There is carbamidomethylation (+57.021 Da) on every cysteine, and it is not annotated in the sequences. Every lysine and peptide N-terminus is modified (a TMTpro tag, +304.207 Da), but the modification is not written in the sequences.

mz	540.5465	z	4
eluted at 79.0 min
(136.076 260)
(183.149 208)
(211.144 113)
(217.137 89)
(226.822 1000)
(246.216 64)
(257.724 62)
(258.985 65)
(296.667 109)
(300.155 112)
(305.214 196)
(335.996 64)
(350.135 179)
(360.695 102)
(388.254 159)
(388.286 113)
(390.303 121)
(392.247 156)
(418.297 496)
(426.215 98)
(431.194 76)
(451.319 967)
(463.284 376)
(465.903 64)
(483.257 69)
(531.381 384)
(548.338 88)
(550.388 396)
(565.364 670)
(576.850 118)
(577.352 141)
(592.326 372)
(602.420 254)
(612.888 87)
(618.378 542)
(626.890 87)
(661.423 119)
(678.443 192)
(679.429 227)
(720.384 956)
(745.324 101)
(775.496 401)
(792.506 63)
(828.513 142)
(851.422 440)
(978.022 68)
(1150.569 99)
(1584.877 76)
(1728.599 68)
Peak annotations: 451.319: y1 +K, 565.364: y2 +N, 678.443: y3 +L, 775.496: y4 +P, 388.254: y4(2+), 392.247: b1 +S, 463.284: b2 +A, 592.326: b3 +E, 720.384: b4 +Q, 851.422: b5 +M, 1150.569: b8 +LAD, 548.338: y2-NH3, 661.423: y3-NH3, 183.149: internal PL-CO, 211.144: internal PL, 300.155: internal LAD, 350.135: internal ADY, 431.194: internal MLAD, 136.076: imm Y, 305.214: intact tag
What it could be:
1. SAEQMLADYAPLNK (prob. 99%)
Modifications: only the fixed ones | Calculated monoisotopic mass: 2158.1589 Da | Intensity explained: 54% | Bonds covered: 10 of 13 | Precursor neutral mass: 2158.157 Da | Order not shown by the fragments: L6-D8, Y9-A10

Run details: The proteins were cleaved with trypsin. Acquisition was done on Orbitrap Fusion Lumos.